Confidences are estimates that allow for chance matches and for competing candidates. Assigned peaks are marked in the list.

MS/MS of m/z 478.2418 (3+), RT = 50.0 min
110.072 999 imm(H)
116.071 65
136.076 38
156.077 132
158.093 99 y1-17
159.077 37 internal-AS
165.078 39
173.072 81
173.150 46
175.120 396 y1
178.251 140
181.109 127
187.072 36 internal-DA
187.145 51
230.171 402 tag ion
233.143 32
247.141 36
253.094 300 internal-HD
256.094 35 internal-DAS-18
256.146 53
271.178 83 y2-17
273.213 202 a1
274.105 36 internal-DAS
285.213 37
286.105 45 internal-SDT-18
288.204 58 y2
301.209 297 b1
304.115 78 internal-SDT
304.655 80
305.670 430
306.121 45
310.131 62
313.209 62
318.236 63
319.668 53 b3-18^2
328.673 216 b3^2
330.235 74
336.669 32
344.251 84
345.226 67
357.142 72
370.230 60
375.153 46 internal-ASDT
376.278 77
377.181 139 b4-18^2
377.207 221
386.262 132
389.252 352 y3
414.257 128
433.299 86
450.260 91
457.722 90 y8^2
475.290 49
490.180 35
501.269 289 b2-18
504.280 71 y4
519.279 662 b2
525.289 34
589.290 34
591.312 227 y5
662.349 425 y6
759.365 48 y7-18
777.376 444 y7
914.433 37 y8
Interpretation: [TMT6plex]-AW[Dioxidation]HDASDTIR, fairly confident, 90%
Mods: a TMT 6/10/11-plex tag on the N-terminus and dioxidation on W2 | Formula: C58[13C]4H94N17[15N]O21 | Calculated mass: 1431.6945 Da | Precursor error: +6.3 ppm | Matched intensity: 68% | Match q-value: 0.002 | Protein's organism: Desulfitobacterium hafniense | Measured neutral mass: 1431.704 Da | Order taken from the database: none

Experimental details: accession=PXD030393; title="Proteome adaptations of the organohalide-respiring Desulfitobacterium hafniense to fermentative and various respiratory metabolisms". Sample source (organism): Desulfitobacterium hafniense DCB-2. Conditions of this sample: strain: DCB-2; material: cells; extract: OFF-Gel peptide fraction; fraction: 05. The sample was digested using trypsin. MS instrument: Orbitrap Fusion Lumos | fragmentation: HCD.